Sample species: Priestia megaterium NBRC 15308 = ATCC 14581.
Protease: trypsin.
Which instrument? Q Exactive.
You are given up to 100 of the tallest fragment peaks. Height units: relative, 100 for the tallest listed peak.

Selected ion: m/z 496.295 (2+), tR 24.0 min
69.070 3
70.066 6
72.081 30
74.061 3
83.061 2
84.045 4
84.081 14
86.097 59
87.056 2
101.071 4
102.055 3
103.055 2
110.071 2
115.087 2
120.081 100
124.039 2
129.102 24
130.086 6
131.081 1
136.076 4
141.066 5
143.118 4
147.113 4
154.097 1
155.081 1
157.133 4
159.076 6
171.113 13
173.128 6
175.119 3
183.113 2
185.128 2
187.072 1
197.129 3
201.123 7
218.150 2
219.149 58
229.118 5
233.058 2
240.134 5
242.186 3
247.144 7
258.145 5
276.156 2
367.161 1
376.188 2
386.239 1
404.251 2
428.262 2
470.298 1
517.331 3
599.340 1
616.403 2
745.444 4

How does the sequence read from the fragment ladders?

At charge 2+, a precursor m/z of 496.295 gives a neutral mass of 990.575 Da.

In the y series, reading runs from the C-terminus and begins at water plus a proton (19.018):
y1 147.113: +128.095 = K
y2 276.156: +129.043 = E
y3 404.251: +128.095 = K
y4 517.331: +113.080 = L/I
y5 616.403: +99.072 = V
y6 745.444: +129.041 = E
Mass difference, last y ion to MH+: 246.14 = a gap consistent with F + V

Reading from the N-terminal end, the b series starts at a proton (1.007):
b2 247.144: +246.137 = a gap consistent with F + V
b3 376.188: +129.044 = E

Reading, N- to C-terminus: [gap 246.137]EVLKEK (unresolved stretches are given as masses). L stands for leucine or isoleucine, which have the same mass.

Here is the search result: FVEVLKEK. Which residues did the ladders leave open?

FV weighs 246.137, for the gap of 246.137.
Its calculated mass is 990.575 Da, and the precursor gives 990.575.

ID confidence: 0.99
Annotated peaks: 72.081 is imm V | 84.045 is imm E-H2O | 84.081 is imm K-NH3 | 86.097 is imm L/I | 102.055 is imm E | 120.081 is imm F | 129.102 is y1-H2O+ | 130.086 is y1-NH3+ | 147.113 is y1+ | 201.123 is internal VE-CO | 219.149 is a2+ | 229.118 is internal VE | 242.186 is internal LK | 247.144 is b2+ | 258.145 is y2-H2O+ | 276.156 is y2+ | 376.188 is b3+ | 386.239 is y3-H2O+ | 404.251 is y3+ | 470.298 is internal EVLK | 517.331 is y4+ | 616.403 is y5+ | 745.444 is y6+